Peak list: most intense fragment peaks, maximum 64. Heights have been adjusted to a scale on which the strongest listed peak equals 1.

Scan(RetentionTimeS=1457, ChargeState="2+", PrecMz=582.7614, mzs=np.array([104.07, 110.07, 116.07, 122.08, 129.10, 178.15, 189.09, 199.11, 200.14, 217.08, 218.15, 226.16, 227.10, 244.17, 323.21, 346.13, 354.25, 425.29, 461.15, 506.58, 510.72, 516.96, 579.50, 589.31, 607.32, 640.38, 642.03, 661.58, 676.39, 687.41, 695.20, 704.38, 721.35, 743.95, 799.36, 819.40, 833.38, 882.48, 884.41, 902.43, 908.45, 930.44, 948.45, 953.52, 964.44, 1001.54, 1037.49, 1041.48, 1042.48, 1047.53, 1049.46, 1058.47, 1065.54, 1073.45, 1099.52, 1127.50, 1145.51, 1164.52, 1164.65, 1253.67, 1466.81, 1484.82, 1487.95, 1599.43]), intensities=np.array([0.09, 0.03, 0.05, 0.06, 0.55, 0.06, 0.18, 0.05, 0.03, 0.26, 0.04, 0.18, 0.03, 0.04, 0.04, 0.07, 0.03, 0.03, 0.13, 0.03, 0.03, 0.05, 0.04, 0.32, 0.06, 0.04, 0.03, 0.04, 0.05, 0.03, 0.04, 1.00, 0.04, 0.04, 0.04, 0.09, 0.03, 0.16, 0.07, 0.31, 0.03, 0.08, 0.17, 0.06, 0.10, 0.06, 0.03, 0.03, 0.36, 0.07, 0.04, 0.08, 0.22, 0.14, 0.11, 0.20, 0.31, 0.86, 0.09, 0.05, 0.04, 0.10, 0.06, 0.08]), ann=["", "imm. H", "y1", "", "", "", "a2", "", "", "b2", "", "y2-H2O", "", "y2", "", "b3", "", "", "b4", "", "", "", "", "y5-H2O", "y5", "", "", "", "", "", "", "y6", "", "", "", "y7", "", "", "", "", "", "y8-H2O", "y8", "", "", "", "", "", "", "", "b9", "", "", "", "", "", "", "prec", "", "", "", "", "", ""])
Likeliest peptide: SEEDPPEHKP - high
Molecular formula: C49H73N13O20; Mass error: -1.1 ppm; Cleavages seen: 6 of 9; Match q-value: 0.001; Protein match: Trimethylguanosine synthase (TGS1, Q96RS0); Residues: 412-421; Protein's organism: Homo sapiens; Measured neutral mass: 1163.508 Da

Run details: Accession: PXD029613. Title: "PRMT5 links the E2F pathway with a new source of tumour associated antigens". The sample derives from Homo sapiens. Sample conditions: strain: HCT116; material: colon cancer cells. The peptides under study were measured in the absence of a protease digestion step. Acquisition was done on Orbitrap Fusion Lumos.